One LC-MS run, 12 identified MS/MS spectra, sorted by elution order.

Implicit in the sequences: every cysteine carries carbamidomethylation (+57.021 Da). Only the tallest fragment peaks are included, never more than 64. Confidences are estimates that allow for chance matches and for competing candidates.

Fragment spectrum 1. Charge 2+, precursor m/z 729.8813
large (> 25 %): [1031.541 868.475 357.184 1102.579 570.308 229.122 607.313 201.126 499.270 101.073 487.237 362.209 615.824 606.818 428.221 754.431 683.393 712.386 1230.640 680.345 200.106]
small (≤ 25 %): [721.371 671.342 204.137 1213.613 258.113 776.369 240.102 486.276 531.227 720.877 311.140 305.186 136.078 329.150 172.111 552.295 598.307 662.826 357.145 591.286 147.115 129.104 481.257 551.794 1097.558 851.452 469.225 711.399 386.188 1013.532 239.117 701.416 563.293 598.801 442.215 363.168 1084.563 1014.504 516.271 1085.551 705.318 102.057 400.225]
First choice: VEQAYNAIAHGTGK
Probability: 99%
Modified residues: none
Monoisotopic mass: 1457.7263 Da
Identified fragments: y10 (1031.541); y9 (868.475); b3 (357.184); y11 (1102.579); y6 (570.308); b2 (229.122); y12-NH3 2+ (607.313); a2 (201.126); y5 (499.270); Imm-Q (101.073); y4 (362.209); y12 2+ (615.824); y12-H2O 2+ (606.818); b4 (428.221); y8 (754.431); y7 (683.393); y12 (1230.640); y13 2+ (680.345); internal QA (200.106); parent-NH3 2+ (721.371); y13-H2O 2+ (671.342); y2 (204.137); y12-NH3 (1213.613); internal EQ (258.113); b7 (776.369); internal EQ-H2O (240.102); parent-H2O 2+ (720.877); internal EQA-H2O (311.140); y3 (305.186); Imm-Y (136.078); internal EQA (329.150); internal QA-CO (172.111); y6-H2O (552.295); b5 (591.286); y1 (147.115); y1-H2O (129.104); y5-H2O (481.257); y11 2+ (551.794); b10 (1097.558); y9-NH3 (851.452); y10-H2O (1013.532); a5 (563.293); y11-H2O (1084.563); y10 2+ (516.271); y11-NH3 (1085.551); Imm-E (102.057); a4 (400.225)

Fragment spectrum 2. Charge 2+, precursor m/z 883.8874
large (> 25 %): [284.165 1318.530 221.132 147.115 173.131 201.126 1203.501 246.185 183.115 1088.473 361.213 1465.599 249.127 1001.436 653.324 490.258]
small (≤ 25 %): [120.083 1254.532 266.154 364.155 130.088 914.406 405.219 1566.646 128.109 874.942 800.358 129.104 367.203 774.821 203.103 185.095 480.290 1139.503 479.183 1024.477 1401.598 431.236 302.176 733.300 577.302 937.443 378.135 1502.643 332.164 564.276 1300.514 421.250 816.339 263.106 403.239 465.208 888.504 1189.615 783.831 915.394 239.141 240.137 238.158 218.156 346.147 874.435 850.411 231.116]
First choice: VTTFDDSSNM(+15.99)YEDVK
Probability: 99%
Modified residues: oxidation on M10
Monoisotopic mass: 1765.7353 Da
Identified fragments: b3-H2O (284.165); y11 (1318.530); internal TF-CO (221.132); y1 (147.115); a2 (173.131); b2 (201.126); y10 (1203.501); y2 (246.185); b2-H2O (183.115); y9 (1088.473); y3 (361.213); y12 (1465.599); internal TF (249.127); y8 (1001.436); y5 (653.324); y4 (490.258); Imm-F (120.083); y11-CH4SO (1254.532); internal TFD (364.155); y1-NH3 (130.088); y7 (914.406); y13 (1566.646); y6 (800.358); y1-H2O (129.104); y13-H2O 2+ (774.821); internal TT (203.103); internal TT-H2O (185.095); y10-CH4SO (1139.503); internal TFDD (479.183); y9-CH4SO (1024.477); y12-CH4SO (1401.598); b4-H2O (431.236); b3 (302.176); y12 2+ (733.300); y8-CH4SO (937.443); internal FDD (378.135); y13-CH4SO (1502.643); b5 (564.276); y11-H2O (1300.514); internal FD (263.106); internal TTFD (465.208); y13 2+ (783.831); internal TFD-H2O (346.147); y7-CH4SO (850.411); internal TF-H2O (231.116)

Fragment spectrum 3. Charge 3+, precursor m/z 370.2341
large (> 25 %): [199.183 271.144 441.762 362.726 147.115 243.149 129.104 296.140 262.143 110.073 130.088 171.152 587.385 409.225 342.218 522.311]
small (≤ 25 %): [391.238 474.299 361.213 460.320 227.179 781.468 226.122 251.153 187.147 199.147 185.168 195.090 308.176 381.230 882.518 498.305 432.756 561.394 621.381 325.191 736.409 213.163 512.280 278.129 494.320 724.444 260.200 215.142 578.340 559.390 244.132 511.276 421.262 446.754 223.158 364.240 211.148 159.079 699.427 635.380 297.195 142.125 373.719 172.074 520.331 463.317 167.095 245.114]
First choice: LITGHLIVDK
Probability: 99%
Modified residues: none
Monoisotopic mass: 1107.6652 Da
Identified fragments: a2 (199.183); y8 2+ (441.762); y6 2+ (362.726); y1 (147.115); y1-H2O (129.104); internal TGH (296.140); y2 (262.143); Imm-H (110.073); y1-NH3 (130.088); y5 (587.385); internal ITGH (409.225); b5 (522.311); y7 2+ (391.238); y4 (474.299); y3 (361.213); b2 (227.179); y7 (781.468); internal HL (251.153); internal IT-CO (187.147); internal IV-CO (185.168); internal GH (195.090); internal GHL (308.176); y8 (882.518); y9 2+ (498.305); y8-H2O 2+ (432.756); internal IV (213.163); internal TGH-H2O (278.129); y6 (724.444); internal IT (215.142); y2-H2O (244.132); internal GHLI (421.262); internal HL-CO (223.158); internal HLI (364.240); internal TG (159.079); internal GH-CO (167.095); y2-NH3 (245.114)

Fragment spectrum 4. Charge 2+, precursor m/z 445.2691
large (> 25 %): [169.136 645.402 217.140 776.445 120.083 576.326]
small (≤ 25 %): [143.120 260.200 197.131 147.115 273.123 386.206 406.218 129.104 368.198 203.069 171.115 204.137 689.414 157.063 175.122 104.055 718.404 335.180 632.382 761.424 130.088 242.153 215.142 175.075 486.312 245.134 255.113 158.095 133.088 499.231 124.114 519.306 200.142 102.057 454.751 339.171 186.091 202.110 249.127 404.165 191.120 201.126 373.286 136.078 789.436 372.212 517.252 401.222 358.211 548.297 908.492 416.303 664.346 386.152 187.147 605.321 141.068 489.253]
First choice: LMGNTIIK
Probability: 99%
Modified residues: none
Monoisotopic mass: 888.5103 Da
Identified fragments: y6 (645.402); a2 (217.140); y7 (776.445); y2 (260.200); y1 (147.115); internal GNT (273.123); internal GNTI (386.206); y1-H2O (129.104); Imm-M (104.055); y1-NH3 (130.088); b2 (245.134); internal GNT-H2O (255.113); internal MGNT (404.165); y3 (373.286); b5 (517.252); a5 (489.253)
Likely also present: ELNAFESEIRK (3+, m/z 445.91): y3 (416.303); y5 (632.382); y6 (761.424); y7 (908.492)

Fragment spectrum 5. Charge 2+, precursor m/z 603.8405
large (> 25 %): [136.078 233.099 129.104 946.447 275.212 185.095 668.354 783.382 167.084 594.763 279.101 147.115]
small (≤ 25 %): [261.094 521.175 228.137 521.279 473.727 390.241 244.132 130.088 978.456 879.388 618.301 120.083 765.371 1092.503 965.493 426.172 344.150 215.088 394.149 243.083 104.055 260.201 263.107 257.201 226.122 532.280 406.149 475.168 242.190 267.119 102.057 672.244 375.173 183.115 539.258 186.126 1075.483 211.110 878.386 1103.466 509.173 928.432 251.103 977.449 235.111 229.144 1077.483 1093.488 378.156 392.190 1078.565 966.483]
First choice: KLTVFPENMK
Probability: 90%
Modified residues: none
Monoisotopic mass: 1205.6478 Da
Identified fragments: y1-H2O (129.104); y1 (147.115); y1-NH3 (130.088); y5 (618.301); Imm-F (120.083); y6 (765.371); y8 (965.493); Imm-M (104.055); b2 (242.190); Imm-E (102.057); y3-NH3 (375.173)
Likely also present: EMYDFMDKK (2+, m/z 603.77): b2 (261.094); y2 (275.212); y3 (390.241); y4 (521.279); y5 (668.354); y6 (783.382); y7 (946.447)

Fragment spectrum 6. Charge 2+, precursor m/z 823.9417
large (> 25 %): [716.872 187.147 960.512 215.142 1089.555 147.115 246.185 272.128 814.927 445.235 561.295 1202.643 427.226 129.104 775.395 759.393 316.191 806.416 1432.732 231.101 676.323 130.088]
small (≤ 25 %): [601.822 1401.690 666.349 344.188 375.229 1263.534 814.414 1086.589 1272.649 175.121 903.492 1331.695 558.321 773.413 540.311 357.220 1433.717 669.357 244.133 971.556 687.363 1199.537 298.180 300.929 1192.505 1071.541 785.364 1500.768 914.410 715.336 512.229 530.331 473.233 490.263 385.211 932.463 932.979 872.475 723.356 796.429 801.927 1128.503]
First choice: TLTELEGKVDADEVK
Probability: 99%
Modified residues: none
Monoisotopic mass: 1645.8410 Da
Identified fragments: y13 2+ (716.872); a2 (187.147); y9 (960.512); b2 (215.142); y10 (1089.555); y1 (147.115); y2 (246.185); parent-H2O 2+ (814.927); b4 (445.235); y5 (561.295); y11 (1202.643); b4-H2O (427.226); y1-H2O (129.104); y7 (775.395); b3 (316.191); y13 (1432.732); internal TE (231.101); y6 (676.323); y1-NH3 (130.088); y11 2+ (601.822); b13 (1401.690); y12 2+ (666.349); internal LTE (344.188); y3 (375.229); b10 (1086.589); b12 (1272.649); y8 (903.492); y12 (1331.695); b5 (558.321); y14 2+ (773.413); b5-H2O (540.311); y3-H2O (357.220); b6-H2O (669.357); b9 (971.556); b6 (687.363); b3-H2O (298.180); y10-H2O (1071.541); b14 (1500.768); y4-NH3 (473.233); y4 (490.263)

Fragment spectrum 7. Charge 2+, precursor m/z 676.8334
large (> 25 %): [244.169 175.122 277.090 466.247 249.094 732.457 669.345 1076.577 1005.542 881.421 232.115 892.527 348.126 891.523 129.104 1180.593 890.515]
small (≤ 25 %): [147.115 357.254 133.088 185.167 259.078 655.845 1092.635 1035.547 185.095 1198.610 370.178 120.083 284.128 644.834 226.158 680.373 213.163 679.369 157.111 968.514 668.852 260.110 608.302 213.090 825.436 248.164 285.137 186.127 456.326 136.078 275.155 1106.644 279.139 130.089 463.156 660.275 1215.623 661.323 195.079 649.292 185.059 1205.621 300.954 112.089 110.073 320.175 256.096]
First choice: M(+15.99)EADGTFEVLPK
Probability: 99%
Modified residues: oxidation on M1
Monoisotopic mass: 1351.6330 Da
Identified fragments: y2 (244.169); b2 (277.090); a2 (249.094); y10 (1076.577); y9 (1005.542); y8 13C2 (892.527); b3 (348.126); y8 13C (891.523); y1-H2O (129.104); y8 (890.515); y1 (147.115); y3 (357.254); b2-H2O (259.078); Imm-F (120.083); b3-CH4SO (284.128); parent-CH4SO 2+ (644.834); y2-H2O (226.158); b2-CH4SO (213.090); y4 (456.326); y1-NH3 (130.089); b4 (463.156); y11 (1205.621)

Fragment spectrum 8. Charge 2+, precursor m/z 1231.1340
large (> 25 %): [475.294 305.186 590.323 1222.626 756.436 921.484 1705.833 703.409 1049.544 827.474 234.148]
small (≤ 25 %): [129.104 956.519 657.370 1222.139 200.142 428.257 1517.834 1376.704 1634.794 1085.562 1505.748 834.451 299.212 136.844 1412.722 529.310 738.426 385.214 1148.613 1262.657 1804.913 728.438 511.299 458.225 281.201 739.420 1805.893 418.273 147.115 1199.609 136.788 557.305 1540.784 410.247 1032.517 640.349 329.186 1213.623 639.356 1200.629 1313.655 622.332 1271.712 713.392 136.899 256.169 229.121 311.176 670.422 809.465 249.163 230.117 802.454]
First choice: AKVETQVAEENNVQSMIDGLASK
Probability: 99%
Modified residues: none
Monoisotopic mass: 2460.2166 Da
Identified fragments: y5 (475.294); y3 (305.186); y6 (590.323); parent-NH3 2+ (1222.626); b7 (756.436); y9 (921.484); y16 (1705.833); y7 (703.409); y10 (1049.544); b8 (827.474); y2 (234.148); y1-H2O (129.104); b9 (956.519); b6 (657.370); parent-H2O 2+ (1222.139); b2 (200.142); b4 (428.257); y13 (1376.704); y15 (1634.794); b10 (1085.562); y14 (1505.748); y8 (834.451); b3 (299.212); b13 (1412.722); b5 (529.310); b7-H2O (738.426); y11 (1148.613); y12 (1262.657); y17 (1804.913); a7 (728.438); b5-H2O (511.299); b3-H2O (281.201); y4 (418.273); y1 (147.115); b11 (1199.609); b14 (1540.784); b4-H2O (410.247); y10-NH3 (1032.517); internal TQV (329.186); b6-H2O (639.356); b12 (1313.655); internal VE (229.121); internal TQV-H2O (311.176); b8-H2O (809.465); internal TQ (230.117)

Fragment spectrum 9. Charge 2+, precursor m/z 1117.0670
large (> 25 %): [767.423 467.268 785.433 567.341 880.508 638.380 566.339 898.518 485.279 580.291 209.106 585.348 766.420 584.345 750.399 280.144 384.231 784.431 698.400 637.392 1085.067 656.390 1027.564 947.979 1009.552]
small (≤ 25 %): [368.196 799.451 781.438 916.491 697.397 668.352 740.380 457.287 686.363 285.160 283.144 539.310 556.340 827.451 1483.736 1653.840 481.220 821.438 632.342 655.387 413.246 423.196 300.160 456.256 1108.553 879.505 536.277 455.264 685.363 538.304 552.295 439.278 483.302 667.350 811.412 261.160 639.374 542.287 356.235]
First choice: AHASNVGIASNLESAAGFLM(+15.99)EK
Probability: 90%
Modified residues: oxidation on M20
Monoisotopic mass: 2232.0845 Da
Identified fragments: b6 (580.291); b2 (209.106); b8 (750.399); b3 (280.144); parent-CH4SO 2+ (1085.067); y6 (740.380); y14 (1483.736); y16 (1653.840); b5 (481.220); b9 (821.438); y3 (423.196); parent-NH3 2+ (1108.553); y4 (536.277); a6 (552.295); y7 (811.412)

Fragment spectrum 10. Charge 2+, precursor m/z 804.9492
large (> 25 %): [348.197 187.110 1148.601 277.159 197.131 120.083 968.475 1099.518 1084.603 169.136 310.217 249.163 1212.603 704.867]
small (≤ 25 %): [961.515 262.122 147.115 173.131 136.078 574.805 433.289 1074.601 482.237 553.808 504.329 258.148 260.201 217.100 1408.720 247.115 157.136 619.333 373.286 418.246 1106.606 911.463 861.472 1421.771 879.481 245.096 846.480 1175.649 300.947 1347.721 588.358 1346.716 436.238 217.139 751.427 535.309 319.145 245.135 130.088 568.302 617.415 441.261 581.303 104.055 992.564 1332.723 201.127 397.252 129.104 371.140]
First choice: YLAIPEEVLVTSM(+15.99)K
Probability: 90%
Modified residues: oxidation on M13
Monoisotopic mass: 1607.8480 Da
Identified fragments: b3 (348.197); y10 (1148.601); b2 (277.159); y10-CH4SO (1084.603); a2 (249.163); y1 (147.115); Imm-Y (136.078); y10 2+ (574.805); y4 (482.237); y1-NH3 (130.088); internal PEEVL (568.302); y5 (581.303); Imm-M (104.055); y12 (1332.723); y1-H2O (129.104)
Likely also present: SIPVIMGCYGIGVSR (2+, m/z 804.93): b2 (201.127); b4 (397.252); y4 (418.246); y6 (588.358); y9 (968.475); y10 (1099.518); y11 (1212.603); y13 (1408.720)

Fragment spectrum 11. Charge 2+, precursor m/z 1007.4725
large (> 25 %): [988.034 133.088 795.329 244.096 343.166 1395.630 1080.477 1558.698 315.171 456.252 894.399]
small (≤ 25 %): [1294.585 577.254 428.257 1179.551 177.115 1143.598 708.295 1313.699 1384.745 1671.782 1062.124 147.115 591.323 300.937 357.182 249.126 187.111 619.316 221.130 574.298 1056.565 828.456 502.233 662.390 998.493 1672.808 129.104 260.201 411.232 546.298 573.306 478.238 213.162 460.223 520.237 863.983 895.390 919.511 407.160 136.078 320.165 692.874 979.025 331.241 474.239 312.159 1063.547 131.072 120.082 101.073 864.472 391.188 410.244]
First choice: GADVLYTDVWVSMGEEDK
Probability: 99%
Modified residues: none
Monoisotopic mass: 2012.9037 Da
Identified fragments: y7 (795.329); b3 (244.096); b4 (343.166); y12 (1395.630); y9 (1080.477); y13 (1558.698); a4 (315.171); b5 (456.252); y8 (894.399); y11 (1294.585); y5 (577.254); a5 (428.257); y10 (1179.551); y6 (708.295); y14 (1671.782); y1 (147.115); a6 (591.323); internal VS (187.111); b6 (619.316); internal TDVW (502.233); y1-H2O (129.104); internal VL (213.162); y4 (520.237); Imm-Y (136.078); a2 (101.073); y3 (391.188)

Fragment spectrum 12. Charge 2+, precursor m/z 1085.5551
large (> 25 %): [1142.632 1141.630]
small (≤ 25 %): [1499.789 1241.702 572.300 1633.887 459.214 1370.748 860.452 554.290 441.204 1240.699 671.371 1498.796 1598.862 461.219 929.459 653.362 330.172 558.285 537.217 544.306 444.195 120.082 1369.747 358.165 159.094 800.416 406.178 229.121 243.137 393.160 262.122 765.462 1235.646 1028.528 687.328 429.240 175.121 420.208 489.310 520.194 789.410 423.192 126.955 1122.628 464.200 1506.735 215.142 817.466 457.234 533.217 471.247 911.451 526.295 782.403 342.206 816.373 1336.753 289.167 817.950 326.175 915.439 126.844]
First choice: GSFNMPEATLDEIYIQLTK
Probability: 90%
Modified residues: none
Monoisotopic mass: 2169.0664 Da
Identified fragments: y14 (1633.887); b5 (537.217); Imm-F (120.082); b4 (406.178); y6 (765.462); y4 (489.310); b5-NH3 (520.194); y9 (1122.628); y11 (1336.753)
Likely also present: ELTDLVEEVPAIAQQLMNR (2+, m/z 1085.08): y1 (175.121); b2 (243.137); y2 (289.167); y3 (420.208); b4 (459.214); b5 (572.300); b6 (671.371); y6 (789.410); b7 (800.416); y7 (860.452); b8 (929.459); b9 (1028.528); y10 (1141.630); y11 (1240.699); y12 (1369.747); y13 (1498.796)

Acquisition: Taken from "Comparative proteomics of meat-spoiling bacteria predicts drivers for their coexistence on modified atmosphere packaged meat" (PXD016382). Experimental condition: material: bacterial cells; medium: meat simulation medium; time: exponential growth phase. Peptides were generated by digestion with trypsin. Run on Q Exactive HF-X, fragmented with HCD.